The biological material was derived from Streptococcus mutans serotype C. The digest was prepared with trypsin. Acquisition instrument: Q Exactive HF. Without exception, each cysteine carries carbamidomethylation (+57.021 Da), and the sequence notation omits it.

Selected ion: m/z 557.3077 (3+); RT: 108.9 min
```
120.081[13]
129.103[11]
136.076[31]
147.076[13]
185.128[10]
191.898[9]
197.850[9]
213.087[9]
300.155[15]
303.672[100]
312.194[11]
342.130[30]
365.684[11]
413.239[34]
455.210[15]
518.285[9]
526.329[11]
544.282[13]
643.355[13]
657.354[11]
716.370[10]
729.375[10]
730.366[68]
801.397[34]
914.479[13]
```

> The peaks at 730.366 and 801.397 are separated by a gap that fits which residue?
Here the gap is 71.031, a match for alanine (A) with its residue mass of 71.037.

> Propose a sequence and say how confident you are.
LADIIMVLAPDEIQ(deam)K (highly likely)

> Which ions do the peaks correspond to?
518.285: y4; 730.366: y6; 365.684: y6^2+; 801.397: y7; 914.479: y8; 185.128: b2; 300.155: b3; 413.239: b4; 526.329: b5; 657.354: b6; 129.103: y1-H2O; 213.087: int(PD); 342.130: int(PDE); 455.210: int(PDEI)

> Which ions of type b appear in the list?
b2, b3, b4, b5 and b6.

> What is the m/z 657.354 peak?
At m/z 657.354: b6, corresponding to the first 6 residues (LADIIM), charge 1+.